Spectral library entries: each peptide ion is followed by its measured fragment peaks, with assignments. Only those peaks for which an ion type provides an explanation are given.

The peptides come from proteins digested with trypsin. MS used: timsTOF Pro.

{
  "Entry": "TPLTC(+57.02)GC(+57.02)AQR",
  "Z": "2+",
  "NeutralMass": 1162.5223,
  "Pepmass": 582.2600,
  "moz": [312.188, 374.211, 376.146, 395.223, 413.237, 474.211, 483.208, 522.735, 523.231, 531.740, 534.239, 573.258, 591.258, 751.289, 852.332, 965.414, 1062.465],
  "intensity": [92, 74, 36, 39, 86, 41, 35, 128, 171, 313, 32, 187, 219, 684, 999, 611, 61],
  "annotation": ["b(3)", "y(3)", "y(6)^2", "b(4)-18", "b(4)", "y(8)-18^2", "y(8)^2", "y(9)-18^2", "y(9)-17^2", "y(9)^2", "y(4)", "p-18^2", "y(5)", "y(6)", "y(7)", "y(8)", "y(9)"]
}
Conf.: secure

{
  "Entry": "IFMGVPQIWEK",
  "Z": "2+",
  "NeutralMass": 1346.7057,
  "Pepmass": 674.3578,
  "moz": [261.160, 449.219, 800.427, 1087.556, 1234.625],
  "intensity": [126, 216, 999, 190, 123],
  "annotation": ["b(2)", "b(4)", "y(6)", "y(9)", "y(10)"]
}
Conf.: secure

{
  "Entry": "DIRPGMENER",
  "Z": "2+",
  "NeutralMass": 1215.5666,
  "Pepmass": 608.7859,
  "moz": [385.212, 418.202, 486.213, 547.235, 551.271, 600.260, 670.337, 735.298, 815.342, 832.350, 971.423],
  "intensity": [103, 67, 110, 73, 999, 32, 48, 91, 46, 689, 39],
  "annotation": ["b(3)", "y(3)", "y(8)-17^2", "y(4)", "y(9)^2", "p-17^2", "b(6)", "y(6)", "y(7)-17", "y(7)", "y(8)-17"]
}
Conf.: secure

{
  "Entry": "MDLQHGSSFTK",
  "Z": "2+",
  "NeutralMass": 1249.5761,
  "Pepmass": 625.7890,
  "moz": [247.072, 248.158, 360.161, 395.224, 419.671, 437.207, 471.193, 482.255, 488.215, 494.250, 502.754, 551.272, 560.270, 608.245, 608.292, 616.782, 617.274, 682.294, 745.361, 763.365, 769.324, 838.342, 873.404, 874.400, 891.426, 985.408, 1003.432, 1004.502, 1104.452],
  "intensity": [102, 190, 51, 66, 77, 235, 88, 85, 195, 51, 220, 62, 166, 76, 124, 230, 297, 92, 89, 999, 141, 267, 73, 404, 196, 138, 73, 48, 62],
  "annotation": ["b(2)", "y(2)", "b(3)", "y(3)", "b(8)-18^2", "y(8)-18^2", "b(4)-17", "y(4)", "b(4)", "y(9)-17^2", "y(9)^2", "y(5)-18", "y(10)^2", "b(5)-17", "y(6)-18", "p-18^2", "p-17^2", "b(6)", "y(7)-18", "y(7)", "b(7)", "b(8)-18", "y(8)-18", "y(8)-17", "y(8)", "b(9)-18", "b(9)", "y(9)", "b(10)"]
}
Conf.: secure